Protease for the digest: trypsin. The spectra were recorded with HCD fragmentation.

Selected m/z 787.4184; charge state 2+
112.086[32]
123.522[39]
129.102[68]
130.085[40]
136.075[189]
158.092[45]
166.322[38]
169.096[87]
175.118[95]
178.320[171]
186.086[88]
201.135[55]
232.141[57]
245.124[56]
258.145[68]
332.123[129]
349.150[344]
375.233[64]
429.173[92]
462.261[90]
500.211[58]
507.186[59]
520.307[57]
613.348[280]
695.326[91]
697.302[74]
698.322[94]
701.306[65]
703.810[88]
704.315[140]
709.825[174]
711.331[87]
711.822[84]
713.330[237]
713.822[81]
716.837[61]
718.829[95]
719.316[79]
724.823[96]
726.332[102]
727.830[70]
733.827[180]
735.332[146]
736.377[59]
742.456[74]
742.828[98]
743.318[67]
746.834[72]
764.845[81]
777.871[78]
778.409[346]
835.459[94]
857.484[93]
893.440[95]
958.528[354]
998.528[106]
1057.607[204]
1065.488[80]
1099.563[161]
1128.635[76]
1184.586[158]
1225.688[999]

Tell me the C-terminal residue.
Arginine [R].

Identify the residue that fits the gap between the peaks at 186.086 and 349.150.
Here the gap is 163.064, a match for tyrosine (Y) with its residue mass of 163.063.

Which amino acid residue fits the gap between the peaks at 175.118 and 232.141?
The difference is 57.023, which corresponds to glycine (G), residue mass 57.021.

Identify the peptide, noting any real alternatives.
  QGYPAVTDANLVLGR [0.99]

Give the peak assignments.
[(175.12, "y1"), (232.14, "y2"), (742.46, "y7"), (857.48, "y8"), (958.53, "y9"), (1057.61, "y10"), (1128.64, "y11"), (1225.69, "y12"), (613.35, "y12++"), (186.09, "b2"), (349.15, "b3"), (332.12, "b3-NH3"), (429.17, "b4-NH3"), (500.21, "b5-NH3"), (158.09, "a2"), (778.41, "precursor-H2O++"), (169.10, "int(PA)"), (112.09, "imm. R-NH3"), (136.08, "imm. Y")]

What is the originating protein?
RHTO0S07e06722g1_1 (RHTO0S_07e06722g, A0A061AZH1, Rhodotorula toruloides), residues 434 to 448 (other genes whose proteins hold it: 3).